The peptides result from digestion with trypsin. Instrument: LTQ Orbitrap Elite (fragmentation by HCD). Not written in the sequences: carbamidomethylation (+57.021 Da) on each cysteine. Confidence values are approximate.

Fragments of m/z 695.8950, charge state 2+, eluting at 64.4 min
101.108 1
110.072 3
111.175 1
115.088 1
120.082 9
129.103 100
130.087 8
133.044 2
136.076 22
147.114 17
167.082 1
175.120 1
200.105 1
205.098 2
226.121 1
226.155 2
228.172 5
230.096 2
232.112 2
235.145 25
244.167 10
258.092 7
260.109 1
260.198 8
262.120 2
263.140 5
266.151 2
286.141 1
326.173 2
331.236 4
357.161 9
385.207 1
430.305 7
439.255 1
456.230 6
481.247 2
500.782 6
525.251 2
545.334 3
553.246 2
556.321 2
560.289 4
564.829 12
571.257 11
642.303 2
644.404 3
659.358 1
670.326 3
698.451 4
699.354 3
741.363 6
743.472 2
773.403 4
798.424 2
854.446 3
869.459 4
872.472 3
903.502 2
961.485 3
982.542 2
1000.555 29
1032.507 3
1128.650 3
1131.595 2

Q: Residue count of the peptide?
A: A total of 12 residues.

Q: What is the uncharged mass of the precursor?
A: The expression (m/z − 1.00728) × 2 evaluates to 1389.775 Da.

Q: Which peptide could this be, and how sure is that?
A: YVKPCVVDVAIK [0.99]

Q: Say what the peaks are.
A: [(101.108, "Imm-K"), (129.103, "y1-H2O"), (130.087, "y1-NH3"), (133.044, "Imm-C(cam)"), (136.076, "Imm-Y"), (147.114, "y1"), (226.155, "KP internal"), (228.172, "VK internal"), (230.096, "PC-CO internal"), (232.112, "CV-CO internal"), (235.145, "a2"), (258.092, "PC internal"), (260.109, "CV internal"), (260.198, "y2"), (263.140, "b2"), (286.141, "DVA internal"), (331.236, "y3"), (357.161, "PCV internal"), (385.207, "VDVA internal"), (430.305, "y4"), (456.230, "PCVV internal"), (481.247, "b8²⁺"), (500.782, "y9²⁺"), (545.334, "y5"), (556.321, "y10-NH3²⁺"), (564.829, "y10²⁺"), (571.257, "PCVVD internal"), (644.404, "y6"), (670.326, "PCVVDV internal"), (743.472, "y7"), (903.502, "y8"), (961.485, "b8"), (982.542, "y9-H2O"), (1000.555, "y9"), (1128.650, "y10"), (1131.595, "b10")]

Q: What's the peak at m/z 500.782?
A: The peak at m/z 500.782 is assigned to y9²⁺, which represents the last 9 residues (PCVVDVAIK), charge 2+.